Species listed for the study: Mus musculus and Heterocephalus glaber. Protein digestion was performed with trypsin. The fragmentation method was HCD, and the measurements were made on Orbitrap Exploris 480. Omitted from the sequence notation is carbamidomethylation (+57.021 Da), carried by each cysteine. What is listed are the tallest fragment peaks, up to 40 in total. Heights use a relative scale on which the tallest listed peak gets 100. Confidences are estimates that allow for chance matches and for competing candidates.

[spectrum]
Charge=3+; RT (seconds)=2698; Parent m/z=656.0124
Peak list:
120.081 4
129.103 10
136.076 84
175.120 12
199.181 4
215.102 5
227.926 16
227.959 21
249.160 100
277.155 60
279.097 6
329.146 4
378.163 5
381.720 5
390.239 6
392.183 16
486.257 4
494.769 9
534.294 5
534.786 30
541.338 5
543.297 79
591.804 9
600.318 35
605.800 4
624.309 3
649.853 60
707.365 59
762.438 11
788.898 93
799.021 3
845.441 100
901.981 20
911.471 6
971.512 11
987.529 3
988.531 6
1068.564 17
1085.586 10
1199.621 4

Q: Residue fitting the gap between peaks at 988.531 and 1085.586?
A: They sit 97.055 apart, and that matches proline (P) (residue mass 97.053).

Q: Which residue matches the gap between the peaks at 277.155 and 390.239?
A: The residue mass of leucine or isoleucine (L/I) is 113.084, which matches the gap of 113.084.

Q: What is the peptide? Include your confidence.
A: YLLYDVNPPEGFNLRR
Posterior probability: 99%
Not ruled out: none

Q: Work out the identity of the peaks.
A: a2 at 249.160, y14^2 at 845.441, y13^2 at 788.898, imm Y at 136.076, y9^2 at 543.297, y11^2 at 649.853, b2 at 277.155, y12^2 at 707.365, y10^2 at 600.318, y9-NH3^2 at 534.786, y15^2 at 901.981, y9-NH3 at 1068.564, internal LYD at 392.183, y1 at 175.120, y8-NH3 at 971.512, y6 at 762.438, y9 at 1085.586, y10-NH3^2 at 591.804, y8^2 at 494.769, internal YD at 279.097, b3 at 390.239, y8 at 988.531, y9-H2O^2 at 534.294, y6^2 at 381.720, internal YDV at 378.163, internal DV at 215.102, internal DVN at 329.146, imm F at 120.081, y10 at 1199.621, y8-NH3^2 at 486.257

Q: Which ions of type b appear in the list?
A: b2 and b3.

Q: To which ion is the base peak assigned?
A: Peak at m/z 249.160, assigned a2: the first 2 residues (YL), charge 1+, minus CO.

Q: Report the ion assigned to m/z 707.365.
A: The ion at m/z 707.365 is y12^2, corresponding to the last 12 residues (DVNPPEGFNLRR), charge 2+.